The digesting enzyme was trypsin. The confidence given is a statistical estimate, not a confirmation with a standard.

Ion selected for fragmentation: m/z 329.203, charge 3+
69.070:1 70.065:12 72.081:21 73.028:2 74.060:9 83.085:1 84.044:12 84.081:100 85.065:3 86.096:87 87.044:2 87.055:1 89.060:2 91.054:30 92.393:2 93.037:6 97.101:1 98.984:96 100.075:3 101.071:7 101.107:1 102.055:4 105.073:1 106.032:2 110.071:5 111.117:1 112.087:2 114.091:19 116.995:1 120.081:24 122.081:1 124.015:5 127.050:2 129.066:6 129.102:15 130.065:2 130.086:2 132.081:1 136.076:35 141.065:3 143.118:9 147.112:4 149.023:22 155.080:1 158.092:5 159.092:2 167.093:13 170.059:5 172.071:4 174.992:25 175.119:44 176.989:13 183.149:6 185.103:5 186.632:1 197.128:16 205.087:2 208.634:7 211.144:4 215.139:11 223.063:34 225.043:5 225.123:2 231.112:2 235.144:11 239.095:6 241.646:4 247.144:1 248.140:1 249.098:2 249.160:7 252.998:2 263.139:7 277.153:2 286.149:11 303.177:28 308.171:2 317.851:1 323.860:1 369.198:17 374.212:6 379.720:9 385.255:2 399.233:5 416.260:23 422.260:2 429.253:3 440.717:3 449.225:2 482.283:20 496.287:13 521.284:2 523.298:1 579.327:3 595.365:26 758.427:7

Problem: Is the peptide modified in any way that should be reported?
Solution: Yes, as follows: carbamidomethylation on H6.

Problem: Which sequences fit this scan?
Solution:
* KVYLIH(+57.02)R 90%

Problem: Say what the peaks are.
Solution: 175.12 = y1, 369.20 = y2, 185.10 = y2^2, 482.28 = y3, 241.65 = y3^2, 595.37 = y4, 758.43 = y5, 379.72 = y5^2, 429.25 = y6^2, 158.09 = y1-NH3, 211.14 = b2-NH3, 374.21 = b3-NH3, 101.11 = a1, 72.08 = imm. V, 84.08 = imm. K-NH3, 86.10 = imm. L/I, 110.07 = imm. H, 112.09 = imm. R-NH3, 136.08 = imm. Y

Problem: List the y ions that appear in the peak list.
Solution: y1, y2, y3, y4, y5 and y6.

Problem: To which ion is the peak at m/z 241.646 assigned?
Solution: The m/z 241.646 peak is y3^2, meaning the last 3 residues (IHR), charge 2+.